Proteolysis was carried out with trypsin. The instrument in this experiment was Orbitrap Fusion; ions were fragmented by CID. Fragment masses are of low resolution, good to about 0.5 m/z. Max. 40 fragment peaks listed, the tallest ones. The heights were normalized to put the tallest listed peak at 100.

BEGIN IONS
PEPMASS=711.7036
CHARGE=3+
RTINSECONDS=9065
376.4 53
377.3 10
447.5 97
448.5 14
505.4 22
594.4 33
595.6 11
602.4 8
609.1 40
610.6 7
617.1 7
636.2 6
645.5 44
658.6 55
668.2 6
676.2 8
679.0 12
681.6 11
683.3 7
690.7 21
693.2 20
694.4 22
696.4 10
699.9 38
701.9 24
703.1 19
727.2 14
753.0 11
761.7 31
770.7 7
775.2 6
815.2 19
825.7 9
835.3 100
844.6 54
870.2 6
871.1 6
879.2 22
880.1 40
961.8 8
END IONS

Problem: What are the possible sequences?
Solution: YVLEPEISFTADSSFAK(tmt)
P(correct): 99%
Runners-up: -

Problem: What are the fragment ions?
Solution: 376.4 -> y1+, 377.3 -> y1+ 13C, 447.5 -> y2+, 448.5 -> y2+ 13C, 505.4 -> b4+, 594.4 -> y3+, 595.6 -> y3+ 13C, 602.4 -> b5+, 617.1 -> b11-H2O++, 645.5 -> y10++, 681.6 -> y4+, 683.3 -> b12++, 701.9 -> y11++, 727.2 -> b13++, 761.7 -> b14-H2O++, 770.7 -> b14++, 815.2 -> y13++, 835.3 -> b15-H2O++, 844.6 -> b7+

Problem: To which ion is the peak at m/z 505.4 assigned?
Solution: Assignment for m/z 505.4: b4+, i.e. the first 4 residues (YVLE), charge 1+.